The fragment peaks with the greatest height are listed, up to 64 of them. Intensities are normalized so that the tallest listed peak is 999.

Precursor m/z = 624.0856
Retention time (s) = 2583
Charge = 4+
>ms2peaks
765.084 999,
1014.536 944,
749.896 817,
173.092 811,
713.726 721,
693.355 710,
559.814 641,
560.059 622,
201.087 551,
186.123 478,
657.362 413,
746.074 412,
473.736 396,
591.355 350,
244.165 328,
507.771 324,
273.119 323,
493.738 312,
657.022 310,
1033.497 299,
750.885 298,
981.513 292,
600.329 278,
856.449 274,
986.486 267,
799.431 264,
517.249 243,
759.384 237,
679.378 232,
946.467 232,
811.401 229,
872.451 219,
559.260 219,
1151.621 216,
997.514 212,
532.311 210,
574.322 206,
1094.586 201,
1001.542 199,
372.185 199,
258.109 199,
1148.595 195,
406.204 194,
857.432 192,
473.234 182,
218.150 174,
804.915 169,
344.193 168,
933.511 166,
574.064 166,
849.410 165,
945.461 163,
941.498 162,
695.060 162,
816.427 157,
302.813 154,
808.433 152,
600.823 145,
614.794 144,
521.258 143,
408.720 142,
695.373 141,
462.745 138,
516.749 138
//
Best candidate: AEGPGLNRTGVELGKPTHFTVNAK
Confidence: probable
PTMs: none; Molecular formula: C109H177N33O34; Calculated monoisotopic mass: 2492.3136 Da; Precursor mass error: -0.1 ppm; Explained intensity: 40%; Cleavages seen: 11 of 23; Measured neutral mass: 2492.313 Da; Order not fixed by the main ion series: A1-E2, G5-L6, N7-T9, G10-L13, G14-K15, P16-T17, T20-N22, A23-K24
Fragment annotation: 218.15 is y2 | 532.31 is y5 | 679.38 is y6 | 816.43 is y7 | 408.72 is y7++ | 1014.54 is y9 | 507.77 is y9++ | 600.33 is y11++ | 799.43 is y15++ | 657.02 is y18+++ | 713.73 is y20+++ | 746.07 is y21+++ | 765.08 is y22+++ | 574.06 is y22++++ | 201.09 is b2 | 258.11 is b3 | 981.51 is b19++ | 997.51 is y9-NH3 | 173.09 is a2 | 657.36 is y18+++ 13C

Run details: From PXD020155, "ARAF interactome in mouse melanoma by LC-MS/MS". Species sampled: Mus musculus. Experimental condition: strain: NRAS-mutated mouse melanoma cells; material: cultured melanoma cells; medium: HAM F-12 with 10% fetal bovine serum; extract: anti-ARAF immunoprecipitation, on-bead tryptic digest. Proteins were digested with trypsin. Mass spectrometer: Q Exactive HF-X. Fragmentation method: HCD.